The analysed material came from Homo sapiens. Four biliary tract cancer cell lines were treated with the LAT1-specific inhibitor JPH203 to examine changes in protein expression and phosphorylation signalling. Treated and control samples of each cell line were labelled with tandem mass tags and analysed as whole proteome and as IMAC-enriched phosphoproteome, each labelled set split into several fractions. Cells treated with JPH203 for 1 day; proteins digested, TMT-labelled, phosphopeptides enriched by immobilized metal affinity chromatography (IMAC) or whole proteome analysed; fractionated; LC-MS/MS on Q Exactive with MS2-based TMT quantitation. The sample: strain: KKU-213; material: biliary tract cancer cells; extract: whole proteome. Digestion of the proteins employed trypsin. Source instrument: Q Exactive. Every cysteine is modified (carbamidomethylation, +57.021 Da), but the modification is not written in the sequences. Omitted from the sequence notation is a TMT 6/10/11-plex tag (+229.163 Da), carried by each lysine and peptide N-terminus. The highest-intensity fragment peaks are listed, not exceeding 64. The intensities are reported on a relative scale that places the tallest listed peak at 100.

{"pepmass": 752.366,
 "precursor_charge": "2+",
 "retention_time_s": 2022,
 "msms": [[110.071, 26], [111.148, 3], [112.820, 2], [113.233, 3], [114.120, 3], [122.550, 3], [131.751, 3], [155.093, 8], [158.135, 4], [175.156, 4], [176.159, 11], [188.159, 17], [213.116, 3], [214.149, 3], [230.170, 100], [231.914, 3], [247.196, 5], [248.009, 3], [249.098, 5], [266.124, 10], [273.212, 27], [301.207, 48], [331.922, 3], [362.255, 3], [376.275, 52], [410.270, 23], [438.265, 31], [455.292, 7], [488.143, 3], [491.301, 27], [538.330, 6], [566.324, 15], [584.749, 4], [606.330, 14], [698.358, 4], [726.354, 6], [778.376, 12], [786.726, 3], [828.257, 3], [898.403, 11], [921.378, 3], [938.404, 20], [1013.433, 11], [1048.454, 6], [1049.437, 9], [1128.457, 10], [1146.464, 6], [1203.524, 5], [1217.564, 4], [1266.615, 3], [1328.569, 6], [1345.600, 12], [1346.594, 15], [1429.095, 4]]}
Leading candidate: AHQCGDDDK [99%]
PTMs: only the fixed ones | Chemical formula: C55[13C]8H100N16[15N]2O22S | Monoisotopic mass: 1502.7189 Da | Cleavages seen: 7 of 8 | Protein: Telomerase RNA component interacting RNase (TRIR, Q9BQ61) | Protein positions: 162-170 | Observed mass: 1502.717 Da | Order not shown by the fragments: G5-D6
Ion assignments: 230.170 (intact tag); 376.275 (y1); 301.207 (b1); 438.265 (b2); 491.301 (y2); 273.212 (a1); 110.071 (imm(H)); 410.270 (a2); 938.404 (y6); 566.324 (b3); 606.330 (y3); 778.376 (y5); 1013.433 (b7); 898.403 (b6); 266.124 (int HQ); 1128.457 (b8); 1049.437 (y7-NH3); 538.330 (a3); 726.354 (b4); 1048.454 (y7-H2O); 1203.524 (y8); 698.358 (a4); 921.378 (y6-NH3)